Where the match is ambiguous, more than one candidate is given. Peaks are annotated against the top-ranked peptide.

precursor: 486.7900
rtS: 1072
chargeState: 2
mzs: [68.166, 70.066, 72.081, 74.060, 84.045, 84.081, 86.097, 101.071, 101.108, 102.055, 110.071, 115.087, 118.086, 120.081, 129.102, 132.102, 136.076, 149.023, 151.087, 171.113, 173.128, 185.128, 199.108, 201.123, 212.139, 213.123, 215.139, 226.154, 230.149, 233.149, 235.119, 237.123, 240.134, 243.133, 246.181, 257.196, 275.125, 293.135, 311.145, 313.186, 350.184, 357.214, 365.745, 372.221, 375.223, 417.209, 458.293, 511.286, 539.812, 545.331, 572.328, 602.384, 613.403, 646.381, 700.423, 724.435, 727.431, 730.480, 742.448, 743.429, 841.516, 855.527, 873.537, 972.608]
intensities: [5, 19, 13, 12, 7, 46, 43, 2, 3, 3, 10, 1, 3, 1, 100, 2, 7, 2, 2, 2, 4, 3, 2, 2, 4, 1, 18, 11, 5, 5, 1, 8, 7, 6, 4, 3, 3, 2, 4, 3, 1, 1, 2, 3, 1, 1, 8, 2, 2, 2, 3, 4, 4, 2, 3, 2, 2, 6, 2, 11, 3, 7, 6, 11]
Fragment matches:
132.10 → y1
233.15 → y2
458.29 → y4
545.33 → y5
646.38 → y6
743.43 → y7
372.22 → y7++
230.15 → b2
215.14 → y2-H2O
212.14 → b2-H2O
213.12 → b2-NH3
101.11 → a1
313.19 → internal SPK
511.29 → internal PTSPK
70.07 → imm P
74.06 → imm T
84.08 → imm K-NH3
86.10 → imm L/I
First choice: KTPTSPKTL 99%
PTMs: none | Chemical formula: C43H77N11O14 | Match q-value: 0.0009 | From protein: Tight junction protein 1 (TJP1, Q07157) | Taxon: Homo sapiens | Precursor neutral mass: 971.565 Da

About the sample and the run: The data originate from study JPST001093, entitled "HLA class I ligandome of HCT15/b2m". The material is from Homo sapiens. These are peptides measured without any protease digest. Instrument used: Q Exactive.